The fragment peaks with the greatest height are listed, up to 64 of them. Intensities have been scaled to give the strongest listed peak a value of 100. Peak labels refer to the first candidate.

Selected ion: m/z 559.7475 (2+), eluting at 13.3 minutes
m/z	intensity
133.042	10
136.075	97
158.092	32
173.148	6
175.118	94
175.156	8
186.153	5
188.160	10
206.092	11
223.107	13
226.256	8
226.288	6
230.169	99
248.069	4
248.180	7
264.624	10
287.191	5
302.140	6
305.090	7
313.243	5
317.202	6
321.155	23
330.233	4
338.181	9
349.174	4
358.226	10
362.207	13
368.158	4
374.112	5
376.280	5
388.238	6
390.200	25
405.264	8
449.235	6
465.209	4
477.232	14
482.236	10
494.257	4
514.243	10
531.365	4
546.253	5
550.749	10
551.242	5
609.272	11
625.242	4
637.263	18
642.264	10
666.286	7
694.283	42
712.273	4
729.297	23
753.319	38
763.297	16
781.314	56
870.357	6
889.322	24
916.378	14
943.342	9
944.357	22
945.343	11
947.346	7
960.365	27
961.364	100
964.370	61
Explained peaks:
mz,ion
175.12,y_1
338.18,y_2
482.24,y_4
642.26,y_5
729.30,y_6
390.20,b_1
477.23,b_2
637.26,b_3
694.28,b_4
781.31,b_5
158.09,y_1-NH3
321.16,y_2-NH3
465.21,y_4-NH3
625.24,y_5-NH3
712.27,y_6-NH3
763.30,b_5-H2O
362.21,a_1
449.24,a_2
609.27,a_3
666.29,a_4
753.32,a_5
248.07,int. SC(+57.02)
305.09,int. SC(+57.02)G
133.04,imm. C(cam)
136.08,imm. Y
230.17,intact tag
Proposed sequence: (+229.16)-C(+57.02)SC(+57.02)GSYR
Chance of being right: 99%
PTMs: a TMT 6/10/11-plex tag on the N-terminus, carbamidomethylation on C1 and carbamidomethylation on C3 | Calculated mass: 1117.4848 Da | Explained intensity: 59% | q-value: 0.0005 | Order taken from the database: none

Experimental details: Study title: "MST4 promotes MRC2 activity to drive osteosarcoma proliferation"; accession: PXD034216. Sample source (organism): Homo sapiens. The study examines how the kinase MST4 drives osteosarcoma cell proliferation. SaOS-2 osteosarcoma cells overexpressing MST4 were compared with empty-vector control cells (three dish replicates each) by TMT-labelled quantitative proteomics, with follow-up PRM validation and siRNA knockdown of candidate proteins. Sample conditions: strain: SaOS-2; material: osteosarcoma cells; tmt mix: MST4 overexpression and empty vector control, three replicates each. enzyme=trypsin. Spectra were recorded on Orbitrap Fusion using HCD fragmentation.